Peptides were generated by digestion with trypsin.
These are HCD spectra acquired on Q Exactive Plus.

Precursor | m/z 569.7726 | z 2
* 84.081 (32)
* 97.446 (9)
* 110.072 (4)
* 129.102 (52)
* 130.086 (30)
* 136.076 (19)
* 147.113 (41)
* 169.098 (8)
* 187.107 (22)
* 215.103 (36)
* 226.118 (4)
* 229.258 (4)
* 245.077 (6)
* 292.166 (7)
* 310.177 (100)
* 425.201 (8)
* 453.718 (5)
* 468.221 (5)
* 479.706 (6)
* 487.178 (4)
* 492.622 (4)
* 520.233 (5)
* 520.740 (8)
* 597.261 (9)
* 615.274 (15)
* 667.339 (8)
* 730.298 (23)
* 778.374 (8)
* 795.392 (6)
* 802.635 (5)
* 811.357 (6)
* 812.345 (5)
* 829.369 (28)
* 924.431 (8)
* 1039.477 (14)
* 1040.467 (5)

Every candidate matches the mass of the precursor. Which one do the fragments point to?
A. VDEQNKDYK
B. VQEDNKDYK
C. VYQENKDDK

Choice A (VDEQNKDYK). Ion types: b and y; matched: 10 for A, 7 for B and 3 for C.

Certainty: 99%
Peak assignments:
- 310.18: y2
- 129.10: y1-H2O
- 147.11: y1
- 215.10: b2
- 84.08: imm(K-NH3)
- 130.09: y1-NH3
- 829.37: b7
- 187.11: a2
- 136.08: imm(Y)
- 1039.48: y8
- 667.34: y5
- 924.43: y7
- 778.37: y6-NH3
- 425.20: y3
- 292.17: y2-H2O
- 811.36: b7-H2O
- 245.08: internal DE
- 795.39: y6
- 812.35: b7-NH3
- 520.23: y8 2+
- 453.72: y7-H2O 2+
- 487.18: internal DEQN